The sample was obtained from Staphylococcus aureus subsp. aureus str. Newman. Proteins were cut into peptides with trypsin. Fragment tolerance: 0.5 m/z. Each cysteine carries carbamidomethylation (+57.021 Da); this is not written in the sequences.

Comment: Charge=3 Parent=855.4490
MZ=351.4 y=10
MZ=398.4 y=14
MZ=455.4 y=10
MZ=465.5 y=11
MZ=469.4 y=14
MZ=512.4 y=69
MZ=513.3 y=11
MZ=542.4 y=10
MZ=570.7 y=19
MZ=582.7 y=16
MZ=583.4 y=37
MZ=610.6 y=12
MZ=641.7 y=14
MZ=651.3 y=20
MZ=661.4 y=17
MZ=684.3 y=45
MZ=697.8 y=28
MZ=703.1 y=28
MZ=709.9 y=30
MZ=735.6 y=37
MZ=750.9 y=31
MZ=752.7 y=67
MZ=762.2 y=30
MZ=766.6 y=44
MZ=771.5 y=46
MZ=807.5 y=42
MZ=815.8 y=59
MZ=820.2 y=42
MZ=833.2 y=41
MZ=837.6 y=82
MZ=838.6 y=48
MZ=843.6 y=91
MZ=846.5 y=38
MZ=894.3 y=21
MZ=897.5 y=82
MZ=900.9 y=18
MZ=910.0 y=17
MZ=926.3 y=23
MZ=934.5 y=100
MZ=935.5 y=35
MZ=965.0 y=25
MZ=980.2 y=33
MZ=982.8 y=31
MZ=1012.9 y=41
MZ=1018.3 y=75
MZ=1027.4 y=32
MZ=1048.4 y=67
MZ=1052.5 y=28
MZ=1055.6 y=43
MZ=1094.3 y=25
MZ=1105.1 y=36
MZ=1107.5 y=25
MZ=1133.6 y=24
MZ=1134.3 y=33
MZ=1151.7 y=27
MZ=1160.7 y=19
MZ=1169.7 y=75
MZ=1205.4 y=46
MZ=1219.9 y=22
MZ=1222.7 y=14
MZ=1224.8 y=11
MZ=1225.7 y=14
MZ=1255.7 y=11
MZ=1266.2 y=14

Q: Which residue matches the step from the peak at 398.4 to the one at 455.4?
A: Gap: 57.0 | Match: glycine (G) | Residue mass: 57.0

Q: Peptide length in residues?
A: Peptide length = 23 residues.

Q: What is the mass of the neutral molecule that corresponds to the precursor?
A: Mass (neutral) 2563.325 Da, computed as (m/z − 1.00728) × 3.

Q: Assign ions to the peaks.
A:
398.4,y3 +VNR[Label:13C(6)15N(4)]
455.4,y4 +G
512.4,y5 +G
583.4,y6 +A
684.3,y7 +T
771.5,y8 +S
934.5,y9 +Y
820.2,y15^2
1012.9,y18^2 +EQE
1048.4,y19^2 +A
1105.1,y20^2 +I
1169.7,y21^2 +E
469.4,b4
709.9,b12^2
766.6,b13^2 +I
815.8,b14^2 +V
897.5,b15^2 +Y
1027.4,b18^2 +STA
1055.6,b19^2 +G
1133.6,b21^2 +GV
1160.7,y21-H2O^2
513.3,y5 13C
935.5,y9 13C

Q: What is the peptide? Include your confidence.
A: IIEIAEQENIQHIVYSTAGGVNR[Label:13C(6)15N(4)]
P(correct): 99%

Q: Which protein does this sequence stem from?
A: NmrA-like domain-containing protein (NWMN_2475, A0A0H3KAP5), residues 92 to 114.

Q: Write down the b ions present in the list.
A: b4, b12, b13, b14, b15, b18, b19 and b21.

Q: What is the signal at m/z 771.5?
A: Assignment for m/z 771.5: y8, i.e. the last 8 residues (STAGGVNR), charge 1+.

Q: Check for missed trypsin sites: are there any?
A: No site was missed.